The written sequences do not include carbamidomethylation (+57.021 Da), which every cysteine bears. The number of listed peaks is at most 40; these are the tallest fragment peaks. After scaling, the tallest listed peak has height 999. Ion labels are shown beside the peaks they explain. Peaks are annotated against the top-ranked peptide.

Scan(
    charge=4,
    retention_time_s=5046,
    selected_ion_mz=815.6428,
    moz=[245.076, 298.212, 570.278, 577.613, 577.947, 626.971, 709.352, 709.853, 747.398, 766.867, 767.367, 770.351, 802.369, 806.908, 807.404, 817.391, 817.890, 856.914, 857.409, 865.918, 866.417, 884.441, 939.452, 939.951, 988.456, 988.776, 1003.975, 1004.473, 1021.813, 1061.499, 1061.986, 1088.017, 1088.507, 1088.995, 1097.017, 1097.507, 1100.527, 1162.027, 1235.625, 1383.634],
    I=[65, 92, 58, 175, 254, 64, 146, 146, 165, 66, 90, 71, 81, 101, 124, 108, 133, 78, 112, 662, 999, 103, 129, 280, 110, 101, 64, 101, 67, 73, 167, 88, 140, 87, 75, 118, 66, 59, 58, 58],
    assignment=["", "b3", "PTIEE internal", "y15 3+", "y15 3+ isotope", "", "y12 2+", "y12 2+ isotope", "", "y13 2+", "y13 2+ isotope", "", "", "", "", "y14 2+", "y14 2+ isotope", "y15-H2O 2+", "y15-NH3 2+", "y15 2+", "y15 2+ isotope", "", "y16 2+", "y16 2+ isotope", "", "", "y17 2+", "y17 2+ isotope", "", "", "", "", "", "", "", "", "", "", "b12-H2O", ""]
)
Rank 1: VVVPTIEEAEADEFPTDGEVTAQEEDRRK
Estimated probability: 90%
Modified residues: none
Elemental formula: C138H219N37O54
Theoretical neutral mass: 3258.5528 Da
Share of listed intensity explained: 65%
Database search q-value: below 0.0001
Residues whose order the peaks leave open: P4-D12, G18-K29

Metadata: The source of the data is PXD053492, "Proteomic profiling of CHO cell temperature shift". Organism of origin: Cricetulus griseus. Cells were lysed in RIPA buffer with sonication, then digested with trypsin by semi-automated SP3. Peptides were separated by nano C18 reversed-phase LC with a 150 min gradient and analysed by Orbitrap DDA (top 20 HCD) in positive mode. Experimental condition: strain: CHO-K1 (monoclonal antibody producing); material: cells; medium: SFM-II; treatment: 37 °C (no shift). Peptides were produced with trypsin as the protease. Note that the data were acquired on Orbitrap Eclipse with HCD fragmentation.